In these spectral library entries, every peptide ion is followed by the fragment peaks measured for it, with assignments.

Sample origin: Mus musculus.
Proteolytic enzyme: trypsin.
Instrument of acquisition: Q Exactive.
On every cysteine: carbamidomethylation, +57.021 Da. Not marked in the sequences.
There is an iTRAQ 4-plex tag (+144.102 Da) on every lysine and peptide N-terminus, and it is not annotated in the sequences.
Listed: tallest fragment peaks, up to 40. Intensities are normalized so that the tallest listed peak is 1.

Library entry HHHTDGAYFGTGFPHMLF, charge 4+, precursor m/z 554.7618
104.05 <0.100> (imm(M))
110.07 <0.233> (imm(H))
120.08 <1.000> (imm(F))
136.08 <0.780> (imm(Y))
145.11 <0.090> (intact tag)
166.09 <0.140> (y1)
207.12 <0.133> (internal PH-CO)
217.14 <0.062>
235.12 <0.422> (internal PH)
269.11 <0.064> (internal HM)
291.21 <0.078>
366.16 <0.121> (internal PHM)
386.68 <0.123> (b5++)
406.19 <0.064> (b6-H2O++)
415.20 <0.386> (b6++)
419.23 <0.130> (b2)
436.71 <0.212>
441.71 <0.107> (b7-H2O++)
450.71 <0.674> (b7++)
458.27 <0.242>
479.24 <0.083> (internal PHML)
507.29 <0.153>
509.18 <0.118>
518.25 <0.207>
532.24 <0.260> (b8++)
547.27 <0.067> (y4)
571.36 <0.251>
578.33 <0.232>
605.78 <0.066> (b9++)
616.31 <0.134>
644.32 <0.128> (y5)
702.40 <0.086>
704.32 <0.117> (b12-H2O++)
709.36 <0.107>
718.39 <0.065>
763.86 <0.081>
773.43 <0.077>
789.43 <0.100>
900.42 <0.199> (b7)
1063.48 <0.076> (b8)
Assignment confidence: 99%

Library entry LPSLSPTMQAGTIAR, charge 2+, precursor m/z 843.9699
145.11 <1.000> (intact tag)
157.10 <0.114> (internal PS-CO)
167.08 <0.110> (internal PS-H2O)
175.12 <0.354> (y1)
185.09 <0.222> (internal PS)
230.20 <0.355> (a1)
246.16 <0.075> (y2)
258.19 <0.452> (b1)
280.17 <0.099> (internal PSL-H2O)
298.18 <0.073> (internal PSL)
347.17 <0.060>
367.20 <0.121>
385.21 <0.128> (internal PSLS)
416.26 <0.235>
420.20 <0.142>
424.27 <0.142> (b3-H2O)
442.28 <0.208> (b3)
458.21 <0.130> (internal PTMQ)
491.28 <0.067>
517.31 <0.097> (y5)
519.27 <0.067>
529.24 <0.074> (internal PTMQA)
532.24 <0.111>
537.35 <0.072> (b4-H2O)
588.35 <0.126> (y6)
603.28 <0.188>
669.30 <0.071>
716.41 <0.087>
847.45 <0.119> (y8)
948.49 <0.081> (y9)
1001.52 <0.061>
1045.55 <0.668> (y10)
1132.58 <0.440> (y11)
1245.66 <0.112> (y12)
1332.69 <0.155> (y13)
1385.72 <0.086>
1411.74 <0.086> (y14-H2O)
1412.73 <0.104> (y14-NH3)
1429.75 <0.949> (y14)
1542.83 <0.223>
Assignment confidence: 99%